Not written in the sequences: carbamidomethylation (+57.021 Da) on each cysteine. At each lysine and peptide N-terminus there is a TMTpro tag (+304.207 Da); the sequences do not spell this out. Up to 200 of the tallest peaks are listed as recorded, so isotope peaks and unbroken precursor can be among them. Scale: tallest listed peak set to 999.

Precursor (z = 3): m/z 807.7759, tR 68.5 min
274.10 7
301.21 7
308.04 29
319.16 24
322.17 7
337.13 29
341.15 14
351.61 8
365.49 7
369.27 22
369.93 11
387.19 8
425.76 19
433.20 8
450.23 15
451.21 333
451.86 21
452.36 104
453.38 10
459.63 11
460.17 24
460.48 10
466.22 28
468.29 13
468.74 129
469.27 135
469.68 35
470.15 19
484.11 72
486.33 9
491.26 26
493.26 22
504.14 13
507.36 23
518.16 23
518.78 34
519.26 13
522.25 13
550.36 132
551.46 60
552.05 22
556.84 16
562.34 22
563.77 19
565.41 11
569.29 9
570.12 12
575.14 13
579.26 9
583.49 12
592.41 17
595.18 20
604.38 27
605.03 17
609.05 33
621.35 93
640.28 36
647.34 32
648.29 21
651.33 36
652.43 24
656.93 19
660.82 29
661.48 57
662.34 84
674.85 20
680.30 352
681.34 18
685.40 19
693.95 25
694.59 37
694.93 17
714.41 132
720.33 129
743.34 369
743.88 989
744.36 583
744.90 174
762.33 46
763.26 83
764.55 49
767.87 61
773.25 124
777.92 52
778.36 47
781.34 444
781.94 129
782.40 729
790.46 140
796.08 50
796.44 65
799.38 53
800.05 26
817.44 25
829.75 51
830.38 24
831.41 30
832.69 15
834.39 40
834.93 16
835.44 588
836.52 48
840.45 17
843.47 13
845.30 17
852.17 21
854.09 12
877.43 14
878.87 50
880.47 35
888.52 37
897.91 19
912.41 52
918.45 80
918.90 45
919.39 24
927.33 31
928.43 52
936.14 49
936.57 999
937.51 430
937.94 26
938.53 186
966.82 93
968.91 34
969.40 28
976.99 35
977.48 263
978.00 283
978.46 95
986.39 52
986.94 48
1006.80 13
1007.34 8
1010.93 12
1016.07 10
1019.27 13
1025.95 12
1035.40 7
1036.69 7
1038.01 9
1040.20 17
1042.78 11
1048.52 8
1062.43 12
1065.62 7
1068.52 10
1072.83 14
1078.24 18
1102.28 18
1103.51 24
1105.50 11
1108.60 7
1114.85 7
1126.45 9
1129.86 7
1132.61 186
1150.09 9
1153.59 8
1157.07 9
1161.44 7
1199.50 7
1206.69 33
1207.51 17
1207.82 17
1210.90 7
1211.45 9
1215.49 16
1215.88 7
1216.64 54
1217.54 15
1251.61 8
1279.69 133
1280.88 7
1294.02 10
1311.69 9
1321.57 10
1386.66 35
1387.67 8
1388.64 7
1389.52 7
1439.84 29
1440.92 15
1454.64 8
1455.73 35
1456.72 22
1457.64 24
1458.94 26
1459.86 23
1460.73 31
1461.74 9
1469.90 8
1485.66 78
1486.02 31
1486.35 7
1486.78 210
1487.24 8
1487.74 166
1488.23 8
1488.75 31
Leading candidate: NDLDPDQIGNVPTSTVK - 0.99
Monoisotopic mass: 2420.3044 Da
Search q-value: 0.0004
From protein: DUF3367 domain-containing protein (KY5_2492, A0A291Q6U7)
Measured neutral mass: 2420.306 Da
Order not fixed by the main ion series: N1-L3, D6-I8, G9-N10, P12-T15
Fragment annotation:
mz,ion
451.21,y1
469.27,y6^2
550.36,y2
551.46,y2 iso1
647.34,b3
720.33,y4-H2O
743.34,b11^2
744.36,b4-H2O
762.33,b4
773.25,y12-H2O^2 or y12-NH3^2
782.40,y12^2
936.57,y6
937.51,y6 iso1
977.48,b16-H2O^2 or b16-NH3^2
1132.61,y8-NH3
1206.69,y9
1207.51,y9 iso1
1386.66,b10
1387.67,b10 iso1
1485.66,b11

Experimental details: Organism of origin: Streptomyces formicae. Sample conditions: material: whole-cell biomass; medium: SFM agar; time: 5 days growth. The digesting enzyme was trypsin. Precursors were fragmented using CID; instrument: Orbitrap Eclipse. Fragments were measured at unit resolution, so match them within 0.5 m/z.